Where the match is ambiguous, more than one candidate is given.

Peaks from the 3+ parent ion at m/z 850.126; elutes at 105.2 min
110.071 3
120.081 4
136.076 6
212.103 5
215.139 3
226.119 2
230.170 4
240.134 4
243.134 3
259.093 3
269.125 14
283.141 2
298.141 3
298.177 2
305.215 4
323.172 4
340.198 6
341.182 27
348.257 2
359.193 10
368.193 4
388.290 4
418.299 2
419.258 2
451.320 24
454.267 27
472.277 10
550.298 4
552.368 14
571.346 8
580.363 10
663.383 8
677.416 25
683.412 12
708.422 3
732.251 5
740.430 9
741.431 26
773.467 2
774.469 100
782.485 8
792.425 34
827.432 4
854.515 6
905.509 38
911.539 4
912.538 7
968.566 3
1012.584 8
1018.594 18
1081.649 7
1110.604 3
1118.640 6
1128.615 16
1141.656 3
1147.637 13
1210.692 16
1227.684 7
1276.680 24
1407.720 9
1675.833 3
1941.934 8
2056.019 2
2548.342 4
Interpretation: [TMTpro]-NMLELLEEMPNGVPPEK[TMTpro] - 99%
Monoisotopic mass: 2547.3574 Da
Bonds covered: 14 of 16
Precursor neutral mass: 2547.356 Da
Interpreted peaks:
110.071 3 ?
120.081 4 ?
136.076 6 ?
212.103 5 int PN
215.139 3 int LE-CO
226.119 2 ?
230.170 4 ?
240.134 4 ?
243.134 3 int LE
259.093 3 int EE
269.125 14 int PNG
283.141 2 ?
298.141 3 ?
298.177 2 ?
305.215 4 whole tag
323.172 4 ?
340.198 6 ?
341.182 27 ?
348.257 2 ?
359.193 10 ?
368.193 4 int PNGV
388.290 4 ?
418.299 2 ?
419.258 2 b1
451.320 24 y1
454.267 27 ?
472.277 10 ?
550.298 4 b2
552.368 14 ?
571.346 8 ?
580.363 10 y2
663.383 8 b3
677.416 25 y3
683.412 12 ?
708.422 3 ?
732.251 5 ?
740.430 9 ?
741.431 26 ?
773.467 2 ?
774.469 100 y4
782.485 8 ?
792.425 34 b4
827.432 4 ?
854.515 6 ?
905.509 38 b5
911.539 4 ?
912.538 7 ?
968.566 3 ?
1012.584 8 ?
1018.594 18 b6
1081.649 7 ?
1110.604 3 ?
1118.640 6 ?
1128.615 16 ?
1141.656 3 y8
1147.637 13 b7
1210.692 16 ?
1227.684 7 ?
1276.680 24 b8
1407.720 9 b9
1675.833 3 b12
1941.934 8 ?
2056.019 2 ?
2548.342 4 ?

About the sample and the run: The sample was sourced from Rattus norvegicus. Conditions of this sample: material: hippocampus; time: young adult (8 weeks old at start); tmt mix: ethanol gavage and water gavage rats; fraction: 2. Proteolytic enzyme: trypsin. Mass spectrometer used: Q Exactive HF.